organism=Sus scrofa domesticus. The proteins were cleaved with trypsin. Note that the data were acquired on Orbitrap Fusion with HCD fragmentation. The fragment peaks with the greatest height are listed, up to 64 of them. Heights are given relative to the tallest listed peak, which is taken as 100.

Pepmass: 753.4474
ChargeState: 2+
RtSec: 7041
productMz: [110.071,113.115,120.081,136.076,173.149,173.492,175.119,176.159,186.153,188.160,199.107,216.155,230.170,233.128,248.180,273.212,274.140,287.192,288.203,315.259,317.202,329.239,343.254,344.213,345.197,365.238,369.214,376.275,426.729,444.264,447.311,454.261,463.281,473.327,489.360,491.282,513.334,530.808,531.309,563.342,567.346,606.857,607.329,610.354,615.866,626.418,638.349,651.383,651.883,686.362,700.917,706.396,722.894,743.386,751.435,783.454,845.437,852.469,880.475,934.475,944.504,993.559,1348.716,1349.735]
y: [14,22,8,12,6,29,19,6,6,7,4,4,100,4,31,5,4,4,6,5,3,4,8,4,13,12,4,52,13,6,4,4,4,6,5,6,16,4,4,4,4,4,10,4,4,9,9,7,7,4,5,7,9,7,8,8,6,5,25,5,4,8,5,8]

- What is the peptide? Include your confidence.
  [TMT6plex]-GGFFLEIHK[TMT6plex] (prob. 99%)

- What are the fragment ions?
  - imm H, 110.071
- imm F, 120.081
- tag ion, 230.170
- b(1), 287.192
- b(2), 344.213
- y(1), 376.275
- a(3), 463.281
- b(3), 491.282
- y(2), 513.334
- y(8)(2+), 610.354
- y(3), 626.418
- b(4), 638.349
- b(5), 751.435
- b(6), 880.475
- b(7), 993.559